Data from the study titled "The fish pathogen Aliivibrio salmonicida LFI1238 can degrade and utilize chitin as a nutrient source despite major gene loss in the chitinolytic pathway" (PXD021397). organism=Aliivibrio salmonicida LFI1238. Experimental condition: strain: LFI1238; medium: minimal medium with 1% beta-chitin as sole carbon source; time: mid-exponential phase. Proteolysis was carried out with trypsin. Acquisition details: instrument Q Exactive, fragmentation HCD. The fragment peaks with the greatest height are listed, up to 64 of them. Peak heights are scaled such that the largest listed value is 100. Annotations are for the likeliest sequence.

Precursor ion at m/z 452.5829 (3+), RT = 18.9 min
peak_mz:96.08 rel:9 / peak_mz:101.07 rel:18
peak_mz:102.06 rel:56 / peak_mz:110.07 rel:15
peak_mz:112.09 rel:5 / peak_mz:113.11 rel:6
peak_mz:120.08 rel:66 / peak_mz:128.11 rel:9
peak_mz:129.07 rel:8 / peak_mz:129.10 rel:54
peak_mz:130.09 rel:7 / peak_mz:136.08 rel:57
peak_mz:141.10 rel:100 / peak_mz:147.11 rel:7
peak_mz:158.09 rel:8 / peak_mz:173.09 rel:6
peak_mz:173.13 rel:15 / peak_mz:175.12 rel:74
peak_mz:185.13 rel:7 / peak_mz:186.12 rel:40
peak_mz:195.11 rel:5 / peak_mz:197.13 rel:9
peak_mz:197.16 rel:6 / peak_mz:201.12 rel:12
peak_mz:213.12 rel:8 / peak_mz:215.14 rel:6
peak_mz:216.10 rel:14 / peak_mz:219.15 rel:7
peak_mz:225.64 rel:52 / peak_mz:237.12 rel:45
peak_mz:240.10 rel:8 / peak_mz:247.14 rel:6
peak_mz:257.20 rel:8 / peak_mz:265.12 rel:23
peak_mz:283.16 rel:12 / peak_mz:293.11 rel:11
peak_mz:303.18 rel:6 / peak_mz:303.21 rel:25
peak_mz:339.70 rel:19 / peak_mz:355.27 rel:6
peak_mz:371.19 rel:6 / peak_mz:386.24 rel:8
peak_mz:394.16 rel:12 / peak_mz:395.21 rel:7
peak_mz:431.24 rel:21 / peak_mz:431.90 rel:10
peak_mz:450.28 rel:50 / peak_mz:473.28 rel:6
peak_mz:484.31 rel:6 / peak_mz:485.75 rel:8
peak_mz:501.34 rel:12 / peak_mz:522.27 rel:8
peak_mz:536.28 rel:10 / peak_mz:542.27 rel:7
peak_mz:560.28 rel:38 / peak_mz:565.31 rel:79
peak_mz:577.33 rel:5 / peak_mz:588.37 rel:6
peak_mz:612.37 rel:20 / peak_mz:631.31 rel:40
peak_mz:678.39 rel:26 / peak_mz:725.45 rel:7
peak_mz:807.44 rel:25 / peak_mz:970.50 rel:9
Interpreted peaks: 175.12: y1 +R | 303.21: y2 +K | 450.28: y3 +F | 225.64: y3++ | 565.31: y4 +D | 283.16: y4++ | 678.39: y5 +I | 339.70: y5++ | 807.44: y6 +E | 970.50: y7 +Y | 485.75: y7++ | 536.28: y8++ +T | 386.24: b3 +K[Carbamidomethyl]VT | 158.09: y1-NH3 | 395.21: y6-H2O++ | 257.20: a2 | 173.13: internal-VT-CO | 201.12: internal-VT | 237.12: internal-TY-CO | 265.12: internal-TY | 293.11: internal-YE | 394.16: internal-TYE | 102.06: immonium E | 112.09: immonium R-NH3 | 120.08: immonium F | 136.08: immonium Y
Plausible peptides:
  K[Carbamidomethyl]VTYEIDFKR	45%
  [Carbamidomethyl]-KVTYEIDFKR	40%
Positional isomers that this scan does not fully resolve.
Protein match: 3-hydroxydecanoyl-[acyl-carrier-protein] dehydratase (fabA, B6ELS3); Organism: Aliivibrio salmonicida; Observed mass: 1354.727 Da